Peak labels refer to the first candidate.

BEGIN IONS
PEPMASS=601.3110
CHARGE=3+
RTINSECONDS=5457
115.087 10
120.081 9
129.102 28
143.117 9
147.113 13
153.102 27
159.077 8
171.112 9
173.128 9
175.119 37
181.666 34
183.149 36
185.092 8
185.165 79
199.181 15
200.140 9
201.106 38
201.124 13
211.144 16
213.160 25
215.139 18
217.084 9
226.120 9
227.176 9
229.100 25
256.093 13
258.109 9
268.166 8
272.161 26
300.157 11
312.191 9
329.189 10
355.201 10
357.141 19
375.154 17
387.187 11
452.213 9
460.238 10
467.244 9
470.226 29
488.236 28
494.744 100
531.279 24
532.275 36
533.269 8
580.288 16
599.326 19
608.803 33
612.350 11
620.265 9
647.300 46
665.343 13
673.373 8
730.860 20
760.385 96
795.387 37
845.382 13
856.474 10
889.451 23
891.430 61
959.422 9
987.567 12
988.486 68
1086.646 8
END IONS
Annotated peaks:
175.119	y1+ +R
467.244	y8++
580.288	y10++ +PE
608.803	y11++ +G
665.343	y12++ +L
730.860	y13++ +M
795.387	y14++ +E
213.160	b2+ +LV
612.350	y5-H2O+
185.165	a2+
Interpretation: LVEMLGPESDTLRGER
Reliability: fairly confident
Runners-up: nothing close
Precursor error: +4.0 ppm
Matched intensity: 20%
Cleavages seen: 7 of 15
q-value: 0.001
Precursor neutral mass: 1800.911 Da

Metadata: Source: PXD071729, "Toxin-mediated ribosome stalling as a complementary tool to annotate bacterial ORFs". Derived from Mycobacterium tuberculosis H37Rv. Proteins were subjected to digestion with trypsin. Run on Orbitrap Eclipse.